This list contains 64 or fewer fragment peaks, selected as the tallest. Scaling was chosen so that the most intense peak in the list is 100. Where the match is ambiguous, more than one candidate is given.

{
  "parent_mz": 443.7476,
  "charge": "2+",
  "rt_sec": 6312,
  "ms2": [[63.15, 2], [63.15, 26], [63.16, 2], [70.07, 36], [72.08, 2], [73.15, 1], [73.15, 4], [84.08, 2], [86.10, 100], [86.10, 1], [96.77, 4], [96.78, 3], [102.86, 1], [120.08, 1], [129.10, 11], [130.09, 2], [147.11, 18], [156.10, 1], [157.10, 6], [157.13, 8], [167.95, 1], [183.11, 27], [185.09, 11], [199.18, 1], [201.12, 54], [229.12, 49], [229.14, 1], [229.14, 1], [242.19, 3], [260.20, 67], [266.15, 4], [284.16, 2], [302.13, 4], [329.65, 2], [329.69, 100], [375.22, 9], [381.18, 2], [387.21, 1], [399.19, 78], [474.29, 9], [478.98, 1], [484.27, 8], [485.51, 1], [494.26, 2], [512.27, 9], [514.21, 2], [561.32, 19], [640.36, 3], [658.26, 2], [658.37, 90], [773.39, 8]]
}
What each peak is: 329.69 y6^2, 86.10 L/I immonium, 658.37 y6, 399.19 DPSV internal, 260.20 y2, 201.12 a2, 229.12 b2, 70.07 P immonium, 561.32 y5, 147.11 y1, 129.10 y1-H2O, 185.09 PS internal, 474.29 y4, 512.27 b5, 375.22 y3, 484.27 a5, 773.39 y7, 157.10 PS-CO internal, 302.13 SVD internal, 266.15 PSV-H2O internal, 242.19 y2-H2O, 640.36 y6-H2O, 284.16 PSV internal, 84.08 K-NH3 immonium, 130.09 y1-NH3, 494.26 b5-H2O, 72.08 V immonium, 229.14 y4-NH3^2
Possible peptides:
1. LDPSVDLK (confidence 99%)
Mods: none; Formula: C39H67N9O14; Monoisotopic mass: 885.4807 Da; Precursor error: -0.1 ppm; Residues the ladder does not order: none

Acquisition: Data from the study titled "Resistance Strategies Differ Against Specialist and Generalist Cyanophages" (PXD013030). Recorded for this sample: organism: Synechococcus; treatment: cyanophage infection. The protein sample was treated with trypsin for digestion. The instrument in this experiment was Q Exactive; ions were fragmented by HCD.